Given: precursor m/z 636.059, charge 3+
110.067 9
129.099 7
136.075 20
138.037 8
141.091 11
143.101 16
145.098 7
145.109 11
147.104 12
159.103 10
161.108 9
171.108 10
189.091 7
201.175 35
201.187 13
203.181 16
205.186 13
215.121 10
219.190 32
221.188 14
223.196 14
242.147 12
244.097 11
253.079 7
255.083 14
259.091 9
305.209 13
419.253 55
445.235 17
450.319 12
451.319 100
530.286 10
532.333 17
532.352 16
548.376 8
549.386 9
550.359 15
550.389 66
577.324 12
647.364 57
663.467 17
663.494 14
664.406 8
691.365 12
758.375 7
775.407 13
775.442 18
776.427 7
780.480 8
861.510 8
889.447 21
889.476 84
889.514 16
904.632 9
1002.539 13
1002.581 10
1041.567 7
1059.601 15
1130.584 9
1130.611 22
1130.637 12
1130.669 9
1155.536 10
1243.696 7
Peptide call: (+304.21)-NLDQNIGALLVK(+304.21) (secure)
Chemical formula: C71[13C]14H148N22[15N]2O24; Theoretical neutral mass: 1905.1509 Da; Matched intensity: 42%; Bond coverage: 9 of 11; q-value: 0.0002; Source protein: NADP-dependent oxidoreductase domain-containing protein (Ahy_A06g027506, A0A445CNX1); Measured neutral mass: 1905.155 Da; Residues the ladder does not order: Q4-N5, G7-A8
Annotated peaks:
int IGA: 242.147
b1: 419.253
y1: 451.319
b2: 532.333
y2: 550.389
b3: 647.364
y3: 663.467
b5: 889.476
b6: 1002.539
b7-H2O: 1041.567
b8: 1130.611
b9: 1243.696

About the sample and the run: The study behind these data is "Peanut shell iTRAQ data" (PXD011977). Taxonomy: Arachis hypogaea. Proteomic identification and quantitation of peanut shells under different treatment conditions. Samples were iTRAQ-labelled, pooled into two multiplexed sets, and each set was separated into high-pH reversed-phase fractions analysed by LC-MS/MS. The sample: run type: fraction series; material: shell; extract: high-pH reversed-phase peptide fraction; itraq channels: mixed treatment conditions. Digest: trypsin. The measurements were made on TripleTOF 5600.